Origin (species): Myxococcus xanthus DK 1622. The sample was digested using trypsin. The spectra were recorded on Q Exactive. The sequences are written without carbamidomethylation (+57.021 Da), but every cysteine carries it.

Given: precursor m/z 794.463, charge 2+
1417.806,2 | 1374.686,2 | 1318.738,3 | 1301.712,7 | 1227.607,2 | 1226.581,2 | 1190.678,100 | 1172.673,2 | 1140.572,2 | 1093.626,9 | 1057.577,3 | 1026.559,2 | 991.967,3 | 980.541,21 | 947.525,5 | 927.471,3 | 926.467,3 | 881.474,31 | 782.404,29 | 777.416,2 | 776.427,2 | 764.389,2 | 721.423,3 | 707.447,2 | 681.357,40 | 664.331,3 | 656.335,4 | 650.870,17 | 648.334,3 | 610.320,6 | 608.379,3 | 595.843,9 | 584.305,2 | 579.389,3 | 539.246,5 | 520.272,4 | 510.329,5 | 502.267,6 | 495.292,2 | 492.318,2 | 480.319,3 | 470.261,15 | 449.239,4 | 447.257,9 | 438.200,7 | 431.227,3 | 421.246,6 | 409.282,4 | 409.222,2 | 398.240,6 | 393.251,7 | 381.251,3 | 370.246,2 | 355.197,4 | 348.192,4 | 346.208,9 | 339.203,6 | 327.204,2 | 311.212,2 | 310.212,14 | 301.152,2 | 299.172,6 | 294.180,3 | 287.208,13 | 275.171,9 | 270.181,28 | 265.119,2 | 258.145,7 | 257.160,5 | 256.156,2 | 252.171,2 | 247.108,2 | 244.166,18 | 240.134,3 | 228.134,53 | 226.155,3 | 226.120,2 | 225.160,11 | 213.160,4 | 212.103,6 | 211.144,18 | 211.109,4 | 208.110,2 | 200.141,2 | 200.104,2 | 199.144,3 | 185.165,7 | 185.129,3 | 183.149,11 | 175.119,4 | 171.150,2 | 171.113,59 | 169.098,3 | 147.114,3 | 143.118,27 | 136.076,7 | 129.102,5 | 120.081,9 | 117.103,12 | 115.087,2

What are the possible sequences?
AVVQPLVVTPNPEPK
Confidence in the match: 0.99

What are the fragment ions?
y1+ +K	147.114
y2+ +P	244.166
y4+ +PE	470.261
y5+ +N	584.305
y6+ +P	681.357
y7+ +T	782.404
y8+ +V	881.474
y9+ +V	980.541
y10+ +L	1093.626
y11+ +P	1190.678
y11++	595.843
y12+ +Q	1318.738
y13+ +V	1417.806
b2+ +AV	171.113
b3+ +V	270.181
b4+ +Q	398.240
b5+ +P	495.292
b6+ +L	608.379
b7+ +V	707.447
y1-H2O+	129.102
y2-H2O+	226.155
y3-H2O+	355.197
y6-NH3+	664.331
y7-H2O+	764.389
y11-H2O+	1172.673
y12-NH3+	1301.712
y12-H2O++	650.870
b3-H2O+	252.171
a2+	143.118
a4+	370.246
int. VV-CO	171.150
int. PL-CO	183.149
int. LV-CO	185.165
int. VV	199.144
int. VQ-CO	200.141
int. PL	211.144
int. PN	212.103
int. LV	213.160
int. QP	226.120
int. VQ	228.134
int. PLV	310.212
int. VVQ	327.204
int. QPL	339.203
int. PLVV	409.282
int. PNPE	438.200
int. PLVVT	510.329

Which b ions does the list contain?
b2, b3, b4, b5, b6 and b7.

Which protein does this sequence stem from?
Lipoprotein (MXAN_5331, Q1D1J2), residues 65 to 79.